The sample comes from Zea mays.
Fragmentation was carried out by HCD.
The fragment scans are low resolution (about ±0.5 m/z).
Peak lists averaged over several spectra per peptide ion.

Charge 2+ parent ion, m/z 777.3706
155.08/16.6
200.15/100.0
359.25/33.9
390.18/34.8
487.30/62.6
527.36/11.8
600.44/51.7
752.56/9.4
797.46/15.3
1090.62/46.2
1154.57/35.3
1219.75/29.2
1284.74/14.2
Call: AAGAEMM[+15.9949]YLLEPNK, probability 0.60; or AAGAEM[+15.9949]MYLLEPNK, probability 0.30
The fragments leave the site open.
Assignments (first sequence): 200.15 [b3]; 487.30 [y4]; 600.44 [y5]; 1154.57 [y9]